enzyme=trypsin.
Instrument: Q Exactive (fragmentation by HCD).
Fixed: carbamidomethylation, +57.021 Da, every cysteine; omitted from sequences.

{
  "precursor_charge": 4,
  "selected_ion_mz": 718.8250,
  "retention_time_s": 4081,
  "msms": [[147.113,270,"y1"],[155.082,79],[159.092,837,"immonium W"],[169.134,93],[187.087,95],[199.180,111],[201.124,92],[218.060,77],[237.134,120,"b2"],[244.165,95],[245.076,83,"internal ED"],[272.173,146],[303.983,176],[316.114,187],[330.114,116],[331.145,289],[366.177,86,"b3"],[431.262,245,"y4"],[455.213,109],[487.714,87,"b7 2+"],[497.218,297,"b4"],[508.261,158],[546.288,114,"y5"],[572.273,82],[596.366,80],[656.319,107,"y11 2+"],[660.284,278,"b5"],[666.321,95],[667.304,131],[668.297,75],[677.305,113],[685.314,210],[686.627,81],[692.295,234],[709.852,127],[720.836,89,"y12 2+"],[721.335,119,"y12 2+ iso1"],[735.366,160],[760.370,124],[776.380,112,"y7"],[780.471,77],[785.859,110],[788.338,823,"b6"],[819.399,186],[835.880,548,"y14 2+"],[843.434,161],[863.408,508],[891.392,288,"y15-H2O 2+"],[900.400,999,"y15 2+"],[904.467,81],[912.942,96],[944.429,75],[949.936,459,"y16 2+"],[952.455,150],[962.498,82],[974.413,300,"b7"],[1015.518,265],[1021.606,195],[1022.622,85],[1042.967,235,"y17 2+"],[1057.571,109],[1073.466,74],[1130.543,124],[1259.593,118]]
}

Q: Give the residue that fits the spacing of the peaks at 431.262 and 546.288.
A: The gap is 115.026, which matches aspartate (D), residue mass 115.027.

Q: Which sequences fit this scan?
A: HVEMYQWVETEESREYTEDGQVK (prob. 99%)
Likely co-fragmented peptide: QAEIENPLEDPVTGDYVHK [z=3] - b6 685.314, y7 819.399, y9 1015.518, y10 1130.543, y11 1259.593